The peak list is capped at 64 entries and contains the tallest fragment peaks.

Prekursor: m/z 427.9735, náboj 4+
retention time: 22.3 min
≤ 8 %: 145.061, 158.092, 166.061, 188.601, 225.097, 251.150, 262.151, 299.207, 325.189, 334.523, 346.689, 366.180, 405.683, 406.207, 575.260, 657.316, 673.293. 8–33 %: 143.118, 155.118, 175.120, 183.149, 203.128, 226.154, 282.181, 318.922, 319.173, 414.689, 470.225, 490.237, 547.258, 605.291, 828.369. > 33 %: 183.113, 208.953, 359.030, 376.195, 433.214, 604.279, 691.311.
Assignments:
y1 175.120
y2 262.151
y3 319.173
y4 376.195
y4(2+) 188.601
y5 433.214
y6 490.237
y7 547.258
y8 604.279
y9 691.311
y10 828.369
y10(2+) 414.689
y14(2+) 657.316
b3 299.207
y1-17 158.092
y9-18 673.293
y10-18(2+) 405.683
b2-17 183.113
b3-17 282.181
SG internal 145.061
HS internal 225.097
PK internal 226.154
IH internal 251.150
DIH internal 366.180
PKED internal 470.225
Matches:
* KAVPKEDIHSGGGGGGSR: 0.99
Precursor mass error: -0.2 ppm | Intensity explained: 65% | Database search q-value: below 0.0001 | Protein: Heterogeneous nuclear ribonucleoprotein A0 (HNRNPA0, A0A3Q2I5N9) | Protein positions: 172-189 | Species: Equus caballus | Precursor neutral mass: 1707.865 Da | Order not shown by the fragments: K1-V3, K5-I8

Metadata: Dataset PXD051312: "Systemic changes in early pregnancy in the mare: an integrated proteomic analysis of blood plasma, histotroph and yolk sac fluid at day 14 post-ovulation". The sample derives from Equus caballus. Digestion of the proteins employed trypsin. Fragmentation type: HCD.